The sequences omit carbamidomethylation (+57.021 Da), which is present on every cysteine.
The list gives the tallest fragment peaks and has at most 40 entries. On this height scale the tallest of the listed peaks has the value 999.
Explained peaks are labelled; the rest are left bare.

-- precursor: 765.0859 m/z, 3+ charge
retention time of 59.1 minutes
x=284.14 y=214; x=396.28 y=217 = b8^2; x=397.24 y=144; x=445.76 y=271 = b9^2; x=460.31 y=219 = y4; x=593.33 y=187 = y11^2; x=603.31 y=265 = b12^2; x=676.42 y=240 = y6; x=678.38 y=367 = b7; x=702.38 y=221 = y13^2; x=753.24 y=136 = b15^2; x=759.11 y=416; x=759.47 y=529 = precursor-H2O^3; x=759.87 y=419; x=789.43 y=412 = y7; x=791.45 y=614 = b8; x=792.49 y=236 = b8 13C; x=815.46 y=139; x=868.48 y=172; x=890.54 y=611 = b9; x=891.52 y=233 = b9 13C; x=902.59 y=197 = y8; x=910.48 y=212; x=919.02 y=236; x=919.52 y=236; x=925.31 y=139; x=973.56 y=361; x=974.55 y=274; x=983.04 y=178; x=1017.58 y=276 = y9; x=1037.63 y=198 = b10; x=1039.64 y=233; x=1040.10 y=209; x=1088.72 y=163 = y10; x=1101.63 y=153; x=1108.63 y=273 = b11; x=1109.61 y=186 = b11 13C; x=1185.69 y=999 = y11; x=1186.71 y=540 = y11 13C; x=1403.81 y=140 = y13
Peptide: HGLLDAAIVFAPADIITDTAIR (prob. 90%)
Theoretical neutral mass: 2292.2478 Da
Residues the ladder does not order: H1-A7, T17-D18, T19-R22

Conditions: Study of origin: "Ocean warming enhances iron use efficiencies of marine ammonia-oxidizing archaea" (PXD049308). The sample was prepared from Nitrosopumilus maritimus SCM1. Mid-exponential cells; proteins extracted by modified bead-beating method, trypsin digested; LC-MS/MS on Dionex nanoLC coupled to Thermo Orbitrap Fusion. The sample: strain: SCM1; material: whole cells; medium: trace metal clean medium with 1 mM ammonia. The proteins had been digested by trypsin. The instrument used was Orbitrap Fusion. MS2 resolution: low (0.5 m/z tolerance).